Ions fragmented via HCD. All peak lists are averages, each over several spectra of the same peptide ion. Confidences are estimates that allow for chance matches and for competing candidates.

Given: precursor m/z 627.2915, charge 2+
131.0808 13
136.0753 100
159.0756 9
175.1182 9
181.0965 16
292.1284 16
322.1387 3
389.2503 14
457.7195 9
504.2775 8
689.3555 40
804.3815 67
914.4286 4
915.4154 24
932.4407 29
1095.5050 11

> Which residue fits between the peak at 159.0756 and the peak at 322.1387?
They sit 163.0631 apart, and that matches tyrosine (Y) (residue mass 163.0633).

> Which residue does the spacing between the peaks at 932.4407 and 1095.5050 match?
The gap amounts to 163.0643; the matching residue is tyrosine (Y) at residue mass 163.0633.

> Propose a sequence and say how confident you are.
SAYQDGQDTIR (confident)

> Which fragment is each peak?
131.08 a2; 136.08 Y immonium; 159.08 b2; 175.12 y1; 292.13 internal YQ; 322.14 b3; 389.25 y3; 457.72 y8-18^2+; 504.28 y4; 689.36 y6; 804.38 y7; 914.43 y8-18; 915.42 y8-17; 932.44 y8; 1095.51 y9

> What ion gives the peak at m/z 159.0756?
m/z 159.0756 is labelled b2, which refers to the first 2 residues (SA), charge 1+.

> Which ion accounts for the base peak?
Peak m/z 136.0753 -> Y immonium: the immonium ion of tyrosine.